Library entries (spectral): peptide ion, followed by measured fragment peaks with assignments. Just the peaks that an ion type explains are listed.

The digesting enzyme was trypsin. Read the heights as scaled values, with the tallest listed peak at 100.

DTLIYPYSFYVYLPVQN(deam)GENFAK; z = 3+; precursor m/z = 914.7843
	197.128 = 2 "PV internal"
	199.071 = 3 "b2-18"
	215.138 = 1 "TL internal"
	217.082 = 5 "b2"
	312.155 = 30 "b3-18"
	325.185 = 2 "PVQ internal"
	330.167 = 22 "b3"
	348.156 = 2 "PYS internal"
	398.171 = 2 "YSF internal"
	443.250 = 11 "b4"
	606.317 = 2 "b5"
	608.304 = 1 "y5"
	609.315 = 1 "y11(2+)"
	658.290 = 8 "PYSFY internal"
	665.328 = 14 "y6"
	757.357 = 10 "PYSFYV internal"
	780.351 = 17 "y7"
	890.406 = 2 "y8-18"
	891.388 = 11 "y8-17"
	908.417 = 9 "y8"
	1007.488 = 5 "y9"
	1087.513 = 3 "y10-17"
	1104.534 = 100 "y10"
	1217.622 = 8 "y11"
	1380.667 = 9 "y12"
	1479.735 = 2 "y13"
Probability correct: 99%